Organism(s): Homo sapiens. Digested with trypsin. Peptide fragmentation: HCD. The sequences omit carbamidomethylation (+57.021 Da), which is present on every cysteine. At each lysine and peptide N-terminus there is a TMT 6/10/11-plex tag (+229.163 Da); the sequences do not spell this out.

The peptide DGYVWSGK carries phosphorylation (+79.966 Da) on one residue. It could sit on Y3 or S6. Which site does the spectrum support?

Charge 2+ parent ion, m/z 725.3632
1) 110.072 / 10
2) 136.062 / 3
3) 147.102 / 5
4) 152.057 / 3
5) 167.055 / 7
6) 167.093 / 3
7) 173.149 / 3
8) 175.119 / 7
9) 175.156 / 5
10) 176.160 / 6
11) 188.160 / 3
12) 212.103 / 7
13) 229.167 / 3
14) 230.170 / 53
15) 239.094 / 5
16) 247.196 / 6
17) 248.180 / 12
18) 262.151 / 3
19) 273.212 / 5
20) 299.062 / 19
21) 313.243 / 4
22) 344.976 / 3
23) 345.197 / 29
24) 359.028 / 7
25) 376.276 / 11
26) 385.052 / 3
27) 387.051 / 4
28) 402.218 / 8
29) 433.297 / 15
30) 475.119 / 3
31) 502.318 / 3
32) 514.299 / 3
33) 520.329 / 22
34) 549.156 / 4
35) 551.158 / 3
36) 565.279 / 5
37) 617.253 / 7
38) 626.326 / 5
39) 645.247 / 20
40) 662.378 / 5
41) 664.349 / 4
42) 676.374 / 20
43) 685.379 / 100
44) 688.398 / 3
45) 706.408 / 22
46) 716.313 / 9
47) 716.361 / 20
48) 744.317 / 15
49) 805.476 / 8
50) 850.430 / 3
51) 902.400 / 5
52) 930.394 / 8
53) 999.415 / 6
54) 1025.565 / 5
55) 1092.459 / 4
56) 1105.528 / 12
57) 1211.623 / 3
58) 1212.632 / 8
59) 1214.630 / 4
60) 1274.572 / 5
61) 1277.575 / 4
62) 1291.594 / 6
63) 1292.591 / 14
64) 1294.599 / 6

The site is Y3, that is, DGY(ph)VWSGK. The ions y3 at 520.329, b3 at 645.247 and y4 at 706.408 fit Y3 and not S6.

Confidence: high, 99%
Identified fragments: 376.28 -> y1, 433.30 -> y2, 520.33 -> y3, 706.41 -> y4, 805.48 -> y5, 1105.53 -> y7, 345.20 -> b1, 402.22 -> b2, 645.25 -> b3, 744.32 -> b4, 930.39 -> b5, 502.32 -> y3-H2O, 688.40 -> y4-H2O, 999.42 -> b6-H2O, 617.25 -> a3, 902.40 -> a5, 676.37 -> p-H3PO4(2+), 716.36 -> p-H2O(2+), 230.17 -> whole tag